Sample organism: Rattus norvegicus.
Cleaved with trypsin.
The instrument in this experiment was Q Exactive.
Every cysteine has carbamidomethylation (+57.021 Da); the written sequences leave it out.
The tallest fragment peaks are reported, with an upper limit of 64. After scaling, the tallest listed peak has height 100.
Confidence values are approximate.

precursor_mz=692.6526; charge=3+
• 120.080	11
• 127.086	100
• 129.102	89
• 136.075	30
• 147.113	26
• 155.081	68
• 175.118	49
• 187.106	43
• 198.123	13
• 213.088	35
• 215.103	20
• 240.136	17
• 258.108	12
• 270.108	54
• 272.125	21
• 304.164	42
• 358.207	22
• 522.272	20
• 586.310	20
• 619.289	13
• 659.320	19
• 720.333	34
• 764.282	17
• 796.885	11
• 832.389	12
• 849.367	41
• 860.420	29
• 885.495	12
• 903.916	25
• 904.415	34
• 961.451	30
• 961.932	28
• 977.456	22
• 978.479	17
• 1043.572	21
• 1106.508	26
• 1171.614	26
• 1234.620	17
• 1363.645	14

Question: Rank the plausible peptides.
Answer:
  GPDSGAEVEKEKETWEER (0.99)

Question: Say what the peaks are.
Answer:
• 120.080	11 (?)
• 127.086	100 (a2)
• 129.102	89 (?)
• 136.075	30 (?)
• 147.113	26 (?)
• 155.081	68 (b2)
• 175.118	49 (y1)
• 187.106	43 (?)
• 198.123	13 (?)
• 213.088	35 (internal-PD)
• 215.103	20 (?)
• 240.136	17 (?)
• 258.108	12 (internal-GAE)
• 270.108	54 (b3)
• 272.125	21 (?)
• 304.164	42 (y2)
• 358.207	22 (?)
• 522.272	20 (?)
• 586.310	20 (?)
• 619.289	13 (y4)
• 659.320	19 (?)
• 720.333	34 (y5)
• 764.282	17 (?)
• 796.885	11 (?)
• 832.389	12 (?)
• 849.367	41 (y6)
• 860.420	29 (y14++)
• 885.495	12 (?)
• 903.916	25 (y15++)
• 904.415	34 (y15++ iso1)
• 961.451	30 (y16++)
• 961.932	28 (?)
• 977.456	22 (y7)
• 978.479	17 (?)
• 1043.572	21 (?)
• 1106.508	26 (y8)
• 1171.614	26 (?)
• 1234.620	17 (y9)
• 1363.645	14 (y10)

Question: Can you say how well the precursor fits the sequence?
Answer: The mass error is -4.0 ppm, as the calculated m/z is 692.6554.

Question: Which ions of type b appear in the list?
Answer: b2 and b3.

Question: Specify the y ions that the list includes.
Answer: y1, y2, y4, y5, y6, y7, y8, y9, y10, y14, y15 and y16.

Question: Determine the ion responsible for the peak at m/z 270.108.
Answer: At m/z 270.108: b3, corresponding to the first 3 residues (GPD), charge 1+.